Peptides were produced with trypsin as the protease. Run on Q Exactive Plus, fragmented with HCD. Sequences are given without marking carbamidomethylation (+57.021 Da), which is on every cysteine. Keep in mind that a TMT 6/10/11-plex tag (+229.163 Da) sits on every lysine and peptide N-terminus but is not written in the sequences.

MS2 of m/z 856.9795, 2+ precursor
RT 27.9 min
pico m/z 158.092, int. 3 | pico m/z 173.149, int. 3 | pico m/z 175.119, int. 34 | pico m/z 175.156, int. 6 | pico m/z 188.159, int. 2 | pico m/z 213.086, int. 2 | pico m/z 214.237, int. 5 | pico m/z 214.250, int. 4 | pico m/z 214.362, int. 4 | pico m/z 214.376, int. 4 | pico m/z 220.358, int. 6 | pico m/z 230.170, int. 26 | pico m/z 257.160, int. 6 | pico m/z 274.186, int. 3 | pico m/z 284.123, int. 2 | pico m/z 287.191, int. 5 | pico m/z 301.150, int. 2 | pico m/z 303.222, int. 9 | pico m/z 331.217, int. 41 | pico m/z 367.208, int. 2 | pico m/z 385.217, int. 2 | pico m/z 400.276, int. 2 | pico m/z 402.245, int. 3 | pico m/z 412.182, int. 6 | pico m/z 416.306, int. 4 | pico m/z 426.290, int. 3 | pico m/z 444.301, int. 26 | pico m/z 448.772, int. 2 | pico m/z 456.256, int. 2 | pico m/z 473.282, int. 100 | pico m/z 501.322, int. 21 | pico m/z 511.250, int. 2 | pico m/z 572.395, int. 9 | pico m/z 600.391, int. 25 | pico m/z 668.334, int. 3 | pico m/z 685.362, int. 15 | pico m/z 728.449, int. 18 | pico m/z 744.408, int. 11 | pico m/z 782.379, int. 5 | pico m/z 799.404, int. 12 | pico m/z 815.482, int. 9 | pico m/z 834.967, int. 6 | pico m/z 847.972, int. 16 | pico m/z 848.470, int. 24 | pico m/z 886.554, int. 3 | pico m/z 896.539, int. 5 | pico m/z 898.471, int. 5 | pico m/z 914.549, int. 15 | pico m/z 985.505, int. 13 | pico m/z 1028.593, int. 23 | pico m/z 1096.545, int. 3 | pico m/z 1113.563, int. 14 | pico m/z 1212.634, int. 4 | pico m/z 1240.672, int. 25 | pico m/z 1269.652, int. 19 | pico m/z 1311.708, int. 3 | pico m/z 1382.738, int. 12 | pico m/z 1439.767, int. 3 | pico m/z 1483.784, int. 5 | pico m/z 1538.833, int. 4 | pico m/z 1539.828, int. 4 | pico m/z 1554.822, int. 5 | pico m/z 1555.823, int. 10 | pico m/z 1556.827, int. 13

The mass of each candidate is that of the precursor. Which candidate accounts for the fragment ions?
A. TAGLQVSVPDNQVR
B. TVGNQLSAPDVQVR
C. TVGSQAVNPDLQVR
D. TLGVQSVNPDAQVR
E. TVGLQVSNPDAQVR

Option D, TLGVQSVNPDAQVR. The matched b and y ions number 8 for A, 10 for B, 8 for C, 24 for D and 18 for E.

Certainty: 99%
Matched peaks:
* 175.119 = y(1)
* 274.186 = y(2)
* 402.245 = y(3)
* 473.282 = y(4)
* 685.362 = y(6)
* 799.404 = y(7)
* 898.471 = y(8)
* 985.505 = y(9)
* 1113.563 = y(10)
* 1212.634 = y(11)
* 1269.652 = y(12)
* 1382.738 = y(13)
* 331.217 = b(1)
* 444.301 = b(2)
* 501.322 = b(3)
* 600.391 = b(4)
* 728.449 = b(5)
* 815.482 = b(6)
* 914.549 = b(7)
* 1028.593 = b(8)
* 1240.672 = b(10)
* 1311.708 = b(11)
* 1439.767 = b(12)
* 1538.833 = b(13)
* 158.092 = y(1)-NH3
* 257.160 = y(2)-NH3
* 385.217 = y(3)-NH3
* 456.256 = y(4)-NH3
* 668.334 = y(6)-NH3
* 782.379 = y(7)-NH3
* 1096.545 = y(10)-NH3
* 426.290 = b(2)-H2O
* 896.539 = b(7)-H2O
* 303.222 = a(1)
* 416.306 = a(2)
* 572.395 = a(4)
* 886.554 = a(7)
* 847.972 = precursor-H2O++
* 848.470 = precursor-NH3++
* 213.086 = internal PD
* 284.123 = internal PDA
* 301.150 = internal SVN
* 412.182 = internal PDAQ
* 511.250 = internal PDAQV
* 230.170 = cleaved tag
* 1539.828 = b(13) 13C